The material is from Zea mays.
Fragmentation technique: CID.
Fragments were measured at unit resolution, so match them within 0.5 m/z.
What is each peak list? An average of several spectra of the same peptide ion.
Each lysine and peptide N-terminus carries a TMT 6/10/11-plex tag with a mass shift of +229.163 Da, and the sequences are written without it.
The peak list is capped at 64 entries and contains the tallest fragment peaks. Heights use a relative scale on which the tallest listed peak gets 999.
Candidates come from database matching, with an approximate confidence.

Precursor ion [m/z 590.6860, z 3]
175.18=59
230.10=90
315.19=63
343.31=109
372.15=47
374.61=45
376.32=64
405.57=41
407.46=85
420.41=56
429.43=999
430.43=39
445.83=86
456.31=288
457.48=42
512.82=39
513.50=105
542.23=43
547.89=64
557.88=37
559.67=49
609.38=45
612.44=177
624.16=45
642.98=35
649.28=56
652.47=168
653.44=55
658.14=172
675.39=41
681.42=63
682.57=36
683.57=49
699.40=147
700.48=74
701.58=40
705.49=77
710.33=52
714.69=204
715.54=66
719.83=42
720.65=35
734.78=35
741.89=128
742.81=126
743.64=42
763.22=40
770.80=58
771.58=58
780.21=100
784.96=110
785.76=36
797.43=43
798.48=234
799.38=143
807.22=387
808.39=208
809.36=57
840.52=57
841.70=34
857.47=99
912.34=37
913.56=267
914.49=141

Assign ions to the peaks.
175.18,y1+
343.31,b1+
429.43,y8++
456.31,y4+ or b2+
513.50,b3+
612.44,y5+ or b4+
652.47,y6-NH3+
653.44,y6-NH3+ M+1
658.14,b11++ or y13++
681.42,b5-H2O+
682.57,b5-H2O+ M+1
699.40,b5+
700.48,b5+ M+1
714.69,y14++
741.89,b13++
798.48,b6+ or b14++
840.52,y8-NH3+
841.70,y8-NH3+ M+1
857.47,y8+
913.56,b7+
914.49,b7+ M+1

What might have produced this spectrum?
IIGVSVDSTGRPALR
Match confidence: 99%

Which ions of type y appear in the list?
y1, y8 and y14.